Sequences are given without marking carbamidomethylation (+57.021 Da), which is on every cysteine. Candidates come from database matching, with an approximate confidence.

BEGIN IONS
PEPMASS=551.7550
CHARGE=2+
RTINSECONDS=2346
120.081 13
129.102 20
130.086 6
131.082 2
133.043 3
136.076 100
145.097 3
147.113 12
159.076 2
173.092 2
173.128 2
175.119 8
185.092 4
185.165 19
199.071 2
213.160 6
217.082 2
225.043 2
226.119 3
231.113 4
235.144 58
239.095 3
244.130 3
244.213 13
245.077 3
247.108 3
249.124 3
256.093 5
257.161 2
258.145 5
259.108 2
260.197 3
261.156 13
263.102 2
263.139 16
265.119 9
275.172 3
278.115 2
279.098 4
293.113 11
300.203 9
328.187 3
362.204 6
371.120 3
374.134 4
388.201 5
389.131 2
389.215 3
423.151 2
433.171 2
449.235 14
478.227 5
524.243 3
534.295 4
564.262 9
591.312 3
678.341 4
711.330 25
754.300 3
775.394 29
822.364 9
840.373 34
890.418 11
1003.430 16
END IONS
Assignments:
y1 +K: 147.113
y2 +N: 261.156
y3 +T: 362.204
y4 +S: 449.235
y5 +D: 564.262
y6 +F: 711.330
y7 +E: 840.373
y8 +Y: 1003.430
b2 +VY: 263.139
y1-H2O: 129.102
y1-NH3: 130.086
y2-NH3: 244.130
y7-H2O: 822.364
a2: 235.144
internal FD: 263.102
internal YE-CO: 265.119
internal YE: 293.113
Imm-F: 120.081
Imm-Y: 136.076
Suggested sequence: VYEFDSTNK (firm)
PTMs: none; Elemental formula: C49H71N11O18; Calculated monoisotopic mass: 1101.4979 Da; Protein match: Coronin (EHI_082080, C4M5U0)

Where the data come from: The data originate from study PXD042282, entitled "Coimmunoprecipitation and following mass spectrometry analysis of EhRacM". The sample derives from Entamoeba histolytica HM-1:IMSS. The sample: strain: HM-1:IMSS; material: trophozoites; genotype: HA-EhRacM overexpression; treatment: DSP crosslinking; medium: BIS medium; extract: anti-HA co-immunoprecipitation eluate. Digestion: trypsin. What were the spectra measured on? Orbitrap Fusion Lumos.